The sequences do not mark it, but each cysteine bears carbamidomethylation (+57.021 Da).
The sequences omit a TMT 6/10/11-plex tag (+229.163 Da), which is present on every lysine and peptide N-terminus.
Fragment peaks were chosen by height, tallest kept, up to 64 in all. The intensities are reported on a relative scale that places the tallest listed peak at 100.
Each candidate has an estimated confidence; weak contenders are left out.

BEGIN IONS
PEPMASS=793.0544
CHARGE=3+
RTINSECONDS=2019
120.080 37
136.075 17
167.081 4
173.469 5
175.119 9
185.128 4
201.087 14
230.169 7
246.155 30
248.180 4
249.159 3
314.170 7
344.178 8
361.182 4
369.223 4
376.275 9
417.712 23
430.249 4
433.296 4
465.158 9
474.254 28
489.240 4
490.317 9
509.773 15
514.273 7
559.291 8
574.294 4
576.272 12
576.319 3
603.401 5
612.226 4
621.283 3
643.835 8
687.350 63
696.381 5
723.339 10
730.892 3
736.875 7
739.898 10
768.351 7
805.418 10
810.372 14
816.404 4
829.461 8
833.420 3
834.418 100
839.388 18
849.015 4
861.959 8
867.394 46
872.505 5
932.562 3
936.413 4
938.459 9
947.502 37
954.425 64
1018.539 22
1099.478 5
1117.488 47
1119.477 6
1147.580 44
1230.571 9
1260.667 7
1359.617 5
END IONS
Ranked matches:
#1 AEEQFLAELYSGSFSQDAR, very strong
Modified residues: only the fixed ones | Chemical formula: C102[13C]4H158N25[15N]O36 | Mass error: -1.0 ppm | Matched intensity: 71% | Protein: Transcription initiation factor TFIID subunit 4 (CTHT_0006710, G0RYH5) | Location: 293-311 | Organism: Chaetomium thermophilum | Order taken from the database: A1-E2
Annotation:
- 120.080: imm F
- 136.075: imm Y
- 175.119: y1+
- 185.128: internal LA
- 201.087: internal AE
- 230.169: cleaved tag
- 246.155: y2+
- 314.170: internal LAE
- 361.182: y3+
- 430.249: b2+
- 489.240: y4+
- 559.291: b3+
- 576.272: y5+
- 687.350: b4+
- 723.339: y6+
- 810.372: y7+
- 816.404: b5-H2O+
- 834.418: b5+
- 867.394: y8+
- 936.413: y9-H2O+
- 947.502: b6+
- 954.425: y9+
- 1018.539: b7+
- 1099.478: y10-H2O+
- 1117.488: y10+
- 1147.580: b8+
- 1230.571: y11+
- 1260.667: b9+
- 1359.617: y12+

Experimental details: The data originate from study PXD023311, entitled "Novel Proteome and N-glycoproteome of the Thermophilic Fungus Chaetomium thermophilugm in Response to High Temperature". The sample was sourced from Thermochaetoides thermophila. Experimental condition: strain: CGMCC 3.17990; material: mycelium; medium: CCM medium; time: 3 days growth; temperature: 30, 50 and 55 °C mixed in one TMT set; fraction: 11. The digesting enzyme was trypsin. Fragmentation: HCD; instrument: Q Exactive Plus.